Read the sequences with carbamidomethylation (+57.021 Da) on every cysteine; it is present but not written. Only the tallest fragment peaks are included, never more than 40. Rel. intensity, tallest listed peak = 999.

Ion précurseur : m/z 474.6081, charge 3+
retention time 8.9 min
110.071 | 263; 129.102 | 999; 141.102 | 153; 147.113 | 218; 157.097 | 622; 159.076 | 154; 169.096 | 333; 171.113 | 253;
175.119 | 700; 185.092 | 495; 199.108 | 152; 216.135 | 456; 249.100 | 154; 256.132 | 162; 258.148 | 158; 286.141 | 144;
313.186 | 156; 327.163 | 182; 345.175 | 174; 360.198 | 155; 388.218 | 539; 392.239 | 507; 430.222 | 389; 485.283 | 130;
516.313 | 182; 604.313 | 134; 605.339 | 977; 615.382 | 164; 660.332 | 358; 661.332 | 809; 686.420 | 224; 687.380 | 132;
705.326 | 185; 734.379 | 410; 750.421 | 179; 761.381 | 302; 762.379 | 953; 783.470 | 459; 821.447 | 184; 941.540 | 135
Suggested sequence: PSKPASAPAVKPGSK (very strong)
Modified residues: none | Precursor error: -0.9 ppm | Intensity explained: 40% | Bond coverage: 9 of 14 | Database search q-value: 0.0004 | Species: Bos taurus | Measured neutral mass: 1420.802 Da | Termini: one end was not made by the enzyme
Annotated peaks: 129.102: y1-H2O | 147.113: y1 | 157.097: b3 2+ | 185.092: b2 | 216.135: y2-H2O | 313.186: b3 | 327.163: internal PASA | 388.218: y4 | 392.239: y8 2+ | 516.313: y5 | 615.382: y6 | 686.420: y7 | 783.470: y8 | 941.540: y10

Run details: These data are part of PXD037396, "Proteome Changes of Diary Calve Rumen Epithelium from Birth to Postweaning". Organism: Bos taurus. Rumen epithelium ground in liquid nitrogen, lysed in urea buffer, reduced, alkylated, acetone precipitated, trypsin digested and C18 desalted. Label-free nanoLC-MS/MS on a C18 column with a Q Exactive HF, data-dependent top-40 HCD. Sample details: strain: Holstein; material: rumen epithelium. The digest was prepared with trypsin. For these measurements the instrument was Q Exactive HF and fragmentation was done by HCD.